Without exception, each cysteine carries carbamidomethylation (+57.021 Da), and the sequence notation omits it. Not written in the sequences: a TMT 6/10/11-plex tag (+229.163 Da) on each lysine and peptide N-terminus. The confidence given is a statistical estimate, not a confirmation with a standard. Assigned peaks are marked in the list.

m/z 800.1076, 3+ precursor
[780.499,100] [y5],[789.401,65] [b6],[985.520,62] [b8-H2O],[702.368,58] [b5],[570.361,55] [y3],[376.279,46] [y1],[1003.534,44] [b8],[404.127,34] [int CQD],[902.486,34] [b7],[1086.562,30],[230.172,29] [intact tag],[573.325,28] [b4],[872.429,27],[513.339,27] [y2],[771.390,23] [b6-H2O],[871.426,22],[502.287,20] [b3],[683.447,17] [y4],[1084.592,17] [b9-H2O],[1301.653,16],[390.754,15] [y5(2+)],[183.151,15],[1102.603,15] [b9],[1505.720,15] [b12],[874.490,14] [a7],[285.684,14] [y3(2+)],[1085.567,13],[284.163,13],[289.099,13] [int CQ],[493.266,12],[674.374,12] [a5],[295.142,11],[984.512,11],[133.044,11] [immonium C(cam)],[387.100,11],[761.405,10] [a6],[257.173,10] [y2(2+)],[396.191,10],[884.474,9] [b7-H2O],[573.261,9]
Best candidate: GSQAESLTVCQDIPLGHK [0.99]
Modifications: only the fixed ones
Elemental formula: C97[13C]8H174N26[15N]2O33S
Error: +11.7 ppm
Share of listed intensity explained: 80%
Backbone bonds with an ion: 13 of 17
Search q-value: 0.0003
Protein match: SAF domain protein (Dhaf_3274, B8G2E2)
Position in protein: 32-49
Observed mass: 2397.301 Da

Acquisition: Source species: Desulfitobacterium hafniense DCB-2. Conditions of this sample: strain: DCB-2; material: cells; extract: OFF-Gel peptide fraction; fraction: 05. Digestion: trypsin. For these measurements the instrument was Orbitrap Fusion Lumos and fragmentation was done by HCD.